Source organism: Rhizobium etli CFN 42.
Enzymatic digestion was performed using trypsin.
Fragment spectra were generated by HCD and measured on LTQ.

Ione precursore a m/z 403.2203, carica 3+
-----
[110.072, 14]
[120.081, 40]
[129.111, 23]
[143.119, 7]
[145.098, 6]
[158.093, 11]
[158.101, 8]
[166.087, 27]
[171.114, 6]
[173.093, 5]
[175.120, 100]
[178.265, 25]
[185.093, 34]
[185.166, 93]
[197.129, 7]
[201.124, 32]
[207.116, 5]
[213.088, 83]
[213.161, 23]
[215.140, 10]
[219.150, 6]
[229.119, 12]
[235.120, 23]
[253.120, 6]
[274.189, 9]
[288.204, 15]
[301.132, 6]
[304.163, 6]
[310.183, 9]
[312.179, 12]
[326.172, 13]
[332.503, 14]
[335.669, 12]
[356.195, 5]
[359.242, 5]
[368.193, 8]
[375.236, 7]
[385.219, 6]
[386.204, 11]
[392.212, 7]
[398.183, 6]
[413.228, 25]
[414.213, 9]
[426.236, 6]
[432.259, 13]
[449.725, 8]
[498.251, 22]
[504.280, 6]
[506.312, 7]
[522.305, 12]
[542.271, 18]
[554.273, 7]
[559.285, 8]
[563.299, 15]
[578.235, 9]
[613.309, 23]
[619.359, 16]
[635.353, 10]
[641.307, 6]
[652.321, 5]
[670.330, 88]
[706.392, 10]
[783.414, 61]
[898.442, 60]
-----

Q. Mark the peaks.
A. 175.120 is y(1) +R; 312.179 is y(2) +H; 413.228 is y(3) +T; 207.116 is y(3) 2+; 542.271 is y(4) +E; 613.309 is y(5) +A; 670.330 is y(6) +G; 335.669 is y(6) 2+; 783.414 is y(7) +L; 392.212 is y(7) 2+; 898.442 is y(8) +D; 449.725 is y(8) 2+; 498.251 is y(9) 2+ +P; 332.503 is y(9) 3+; 213.161 is b(2) +LV; 158.093 is y(1)-NH3; 652.321 is y(6)-H2O; 185.166 is a(2); 143.119 is internal LG-CO; 171.114 is internal LG; 185.093 is internal PD-CO; 197.129 is internal VP; 201.124 is internal DL-CO; 213.088 is internal PD; 229.119 is internal DL; 326.172 is internal PDL; 110.072 is imm(H)

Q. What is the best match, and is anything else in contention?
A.
1) LVPDLGAETHR: 99%